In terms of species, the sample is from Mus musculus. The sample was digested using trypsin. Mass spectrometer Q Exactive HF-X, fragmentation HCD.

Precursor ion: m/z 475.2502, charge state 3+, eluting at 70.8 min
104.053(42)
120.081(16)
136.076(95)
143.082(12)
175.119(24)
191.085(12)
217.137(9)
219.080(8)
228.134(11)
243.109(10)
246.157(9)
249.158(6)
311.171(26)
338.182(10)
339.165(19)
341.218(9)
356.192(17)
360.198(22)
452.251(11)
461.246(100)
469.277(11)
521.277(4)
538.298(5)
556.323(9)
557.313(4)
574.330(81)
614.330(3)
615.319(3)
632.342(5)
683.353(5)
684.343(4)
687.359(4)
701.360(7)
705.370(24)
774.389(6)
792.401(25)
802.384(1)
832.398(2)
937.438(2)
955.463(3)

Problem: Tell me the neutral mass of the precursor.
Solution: The calculation (m/z − 1.00728) × 3 returns 1422.729 Da.

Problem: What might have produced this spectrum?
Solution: QGGILYSMLTNAR
Posterior probability: 99%
Could also be: n/a

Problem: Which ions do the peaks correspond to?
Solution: 175.119: y1, 246.157: y2, 360.198: y3, 461.246: y4, 574.330: y5, 705.370: y6, 792.401: y7, 955.463: y8, 243.109: b3, 356.192: b4, 469.277: b5, 632.342: b6, 556.323: y5-H2O, 687.359: y6-H2O, 774.389: y7-H2O, 338.182: b4-H2O, 339.165: b4-NH3, 452.251: b5-NH3, 614.330: b6-H2O, 615.319: b6-NH3, 701.360: b7-H2O, 832.398: b8-H2O, 191.085: int(SM-CO), 219.080: int(SM), 228.134: int(GGI), 341.218: int(GGIL), 104.053: imm(M), 136.076: imm(Y)

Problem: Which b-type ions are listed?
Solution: b3, b4, b5 and b6.

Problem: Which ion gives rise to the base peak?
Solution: m/z: 461.246 | Ion: y4 | Description: the last 4 residues (TNAR), charge 1+

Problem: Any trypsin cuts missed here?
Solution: Count: 0.

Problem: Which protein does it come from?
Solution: Nuclear receptor subfamily 0 group B member 1 (Nr0b1, Q61066), residues 76 to 88.